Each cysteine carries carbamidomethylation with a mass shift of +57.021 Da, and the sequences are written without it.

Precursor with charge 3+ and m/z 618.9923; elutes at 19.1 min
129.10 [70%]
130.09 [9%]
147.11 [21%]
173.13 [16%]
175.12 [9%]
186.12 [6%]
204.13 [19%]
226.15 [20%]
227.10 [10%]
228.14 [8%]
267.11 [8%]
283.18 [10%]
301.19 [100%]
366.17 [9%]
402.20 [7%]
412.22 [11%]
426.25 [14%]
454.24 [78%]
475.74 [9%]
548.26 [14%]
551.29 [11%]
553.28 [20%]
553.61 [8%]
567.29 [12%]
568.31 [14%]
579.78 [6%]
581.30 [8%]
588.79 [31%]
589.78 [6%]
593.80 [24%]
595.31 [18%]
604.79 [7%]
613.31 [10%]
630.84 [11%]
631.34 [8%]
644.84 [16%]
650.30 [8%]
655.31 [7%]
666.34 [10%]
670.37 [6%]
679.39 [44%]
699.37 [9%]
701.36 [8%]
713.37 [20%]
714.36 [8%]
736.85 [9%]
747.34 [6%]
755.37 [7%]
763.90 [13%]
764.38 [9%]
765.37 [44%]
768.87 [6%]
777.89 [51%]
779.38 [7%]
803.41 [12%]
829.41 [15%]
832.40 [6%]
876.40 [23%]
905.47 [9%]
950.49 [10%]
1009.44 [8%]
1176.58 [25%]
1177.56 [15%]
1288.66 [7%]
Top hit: RAPEPKPEFHVHEPGK [0.99]
Modified residues: none; Elemental formula: C84H127N25O23; Theoretical neutral mass: 1853.9537 Da; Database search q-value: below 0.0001; Protein: Titin (Ttn, A2ASS6); Location: 1947-1962; Neutral mass: 1853.955 Da; Residues the ladder does not order: R1-A2, P3-E4, P7-E8
Assignments:
129.10 [70%] = y1-H2O
130.09 [9%] = y1-NH3
147.11 [21%] = y1
173.13 [16%] = n/a
175.12 [9%] = n/a
186.12 [6%] = y2-H2O
204.13 [19%] = y2
226.15 [20%] = int. PK
227.10 [10%] = int. PE
228.14 [8%] = b2
267.11 [8%] = int. HE
283.18 [10%] = y3-H2O
301.19 [100%] = y3
366.17 [9%] = int. VHE
402.20 [7%] = y7++
412.22 [11%] = y4-H2O
426.25 [14%] = a4
454.24 [78%] = b4
475.74 [9%] = y8++
548.26 [14%] = n/a
551.29 [11%] = b5
553.28 [20%] = n/a
553.61 [8%] = n/a
567.29 [12%] = y5
568.31 [14%] = n/a
579.78 [6%] = y10-H2O++
581.30 [8%] = n/a
588.79 [31%] = y10++
589.78 [6%] = n/a
593.80 [24%] = n/a
595.31 [18%] = b10++
604.79 [7%] = n/a
613.31 [10%] = p-NH3+++
630.84 [11%] = n/a
631.34 [8%] = n/a
644.84 [16%] = b11++
650.30 [8%] = n/a
655.31 [7%] = n/a
666.34 [10%] = n/a
670.37 [6%] = n/a
679.39 [44%] = b6
699.37 [9%] = n/a
701.36 [8%] = y12++
713.37 [20%] = b12++
714.36 [8%] = n/a
736.85 [9%] = n/a
747.34 [6%] = n/a
755.37 [7%] = n/a
763.90 [13%] = n/a
764.38 [9%] = n/a
765.37 [44%] = n/a
768.87 [6%] = n/a
777.89 [51%] = b13++
779.38 [7%] = n/a
803.41 [12%] = y7
829.41 [15%] = n/a
832.40 [6%] = n/a
876.40 [23%] = n/a
905.47 [9%] = b8
950.49 [10%] = y8
1009.44 [8%] = n/a
1176.58 [25%] = y10
1177.56 [15%] = n/a
1288.66 [7%] = b11

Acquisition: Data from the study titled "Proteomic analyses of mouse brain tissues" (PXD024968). The sample comes from Mus musculus. Proteolysis: trypsin. Spectra from Q Exactive HF, fragmentation method HCD.